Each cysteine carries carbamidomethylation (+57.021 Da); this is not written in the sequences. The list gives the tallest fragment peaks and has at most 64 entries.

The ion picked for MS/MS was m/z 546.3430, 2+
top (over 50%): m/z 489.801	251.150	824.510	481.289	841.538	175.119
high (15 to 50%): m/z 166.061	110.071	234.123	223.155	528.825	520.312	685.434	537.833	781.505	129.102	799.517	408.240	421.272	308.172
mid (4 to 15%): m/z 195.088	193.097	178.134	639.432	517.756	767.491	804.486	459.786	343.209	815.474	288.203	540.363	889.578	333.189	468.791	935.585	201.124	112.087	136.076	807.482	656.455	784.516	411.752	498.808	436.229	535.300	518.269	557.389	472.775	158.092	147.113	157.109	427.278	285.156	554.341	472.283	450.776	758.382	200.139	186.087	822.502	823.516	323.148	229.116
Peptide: LHGQVLRLR
Reliability: 0.99
Modified residues: none; Molecular formula: C48H86N18O11; Calculated mass: 1090.6723 Da; Backbone bonds with an ion: 7 of 8; Neutral mass: 1090.671 Da; Residues whose order the peaks leave open: L6-R7
Peak assignments: {"489.80": "y8++", "251.15": "b2+", "824.51": "y7-NH3+", "481.29": "y8-NH3++", "841.54": "y7+", "175.12": "y1+", "110.07": "immonium H", "223.16": "a2+", "537.83": "parent-NH3++", "421.27": "y7++", "308.17": "b3+", "195.09": "internal-HG", "639.43": "y5-NH3+", "767.49": "y6-NH3+", "804.49": "b7+", "288.20": "y2+", "540.36": "y4-NH3+", "112.09": "immonium R-NH3", "656.46": "y5+", "784.52": "y6+", "436.23": "b4+", "535.30": "b5+", "518.27": "b5-NH3+", "557.39": "y4+", "158.09": "y1-NH3+", "157.11": "y1-H2O+", "427.28": "y3-NH3+", "285.16": "internal-GQV", "450.78": "b8-NH3++", "186.09": "internal-GQ", "323.15": "internal-HGQ"}

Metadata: Sample conditions: run type: standard. Fragmented using HCD. Origin: chemical peptide synthesis.